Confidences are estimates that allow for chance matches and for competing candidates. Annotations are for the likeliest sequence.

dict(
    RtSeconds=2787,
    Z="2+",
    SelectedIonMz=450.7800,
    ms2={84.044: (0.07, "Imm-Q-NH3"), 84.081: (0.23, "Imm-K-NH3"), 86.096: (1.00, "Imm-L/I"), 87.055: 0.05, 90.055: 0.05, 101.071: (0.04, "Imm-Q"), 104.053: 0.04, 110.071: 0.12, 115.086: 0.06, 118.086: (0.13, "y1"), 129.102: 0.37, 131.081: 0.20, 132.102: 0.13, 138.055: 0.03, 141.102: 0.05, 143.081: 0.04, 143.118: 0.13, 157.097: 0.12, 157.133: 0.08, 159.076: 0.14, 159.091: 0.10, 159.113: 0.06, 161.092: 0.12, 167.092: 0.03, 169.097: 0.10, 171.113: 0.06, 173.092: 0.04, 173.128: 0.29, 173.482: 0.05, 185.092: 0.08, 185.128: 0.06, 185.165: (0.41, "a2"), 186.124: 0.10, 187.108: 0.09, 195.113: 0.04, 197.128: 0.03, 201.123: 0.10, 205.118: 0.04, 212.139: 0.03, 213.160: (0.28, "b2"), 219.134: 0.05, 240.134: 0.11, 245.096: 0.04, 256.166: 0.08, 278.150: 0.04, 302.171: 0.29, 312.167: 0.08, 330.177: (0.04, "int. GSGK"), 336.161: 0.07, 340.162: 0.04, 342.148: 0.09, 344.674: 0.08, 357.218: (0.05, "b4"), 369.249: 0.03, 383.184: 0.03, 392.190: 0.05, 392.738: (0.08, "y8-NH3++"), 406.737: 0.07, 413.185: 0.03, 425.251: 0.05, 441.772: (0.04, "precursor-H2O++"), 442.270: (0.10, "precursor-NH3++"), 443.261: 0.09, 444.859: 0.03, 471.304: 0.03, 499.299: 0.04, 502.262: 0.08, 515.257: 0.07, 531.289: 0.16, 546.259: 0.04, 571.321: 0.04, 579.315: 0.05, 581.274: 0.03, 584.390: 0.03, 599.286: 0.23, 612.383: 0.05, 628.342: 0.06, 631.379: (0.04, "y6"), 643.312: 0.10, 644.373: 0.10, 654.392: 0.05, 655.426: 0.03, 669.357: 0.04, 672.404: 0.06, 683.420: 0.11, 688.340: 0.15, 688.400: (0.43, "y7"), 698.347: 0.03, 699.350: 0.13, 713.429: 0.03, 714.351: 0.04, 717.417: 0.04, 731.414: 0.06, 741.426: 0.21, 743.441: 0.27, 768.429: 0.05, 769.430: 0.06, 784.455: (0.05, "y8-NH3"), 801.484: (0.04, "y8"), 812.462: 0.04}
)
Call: VLGSGKIQV
Chance of being right: 0.99
PTMs: none
Monoisotopic mass: 899.5440 Da
Precursor mass error: +1.6 ppm
Explained intensity: 31%
Bond coverage: 5 of 8
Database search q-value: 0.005
Taxon: Homo sapiens
Residues whose order the peaks leave open: G5-Q8

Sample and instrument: Source species: Homo sapiens. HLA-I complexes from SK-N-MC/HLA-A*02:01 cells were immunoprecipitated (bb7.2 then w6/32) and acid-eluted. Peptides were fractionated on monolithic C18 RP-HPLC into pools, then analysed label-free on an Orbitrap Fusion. Sample details: run type: fraction series; strain: SK-N-MC expressing HLA-A*02:01; material: cells; health: Ewing sarcoma; treatment: interferon gamma; dose: 100 IU/mL; time: 24 h; extract: HLA class I peptides (bb7.2 immunoprecipitation); fraction: 7. Peptides analyzed as is, no protease digest. Acquired on Orbitrap Fusion with HCD.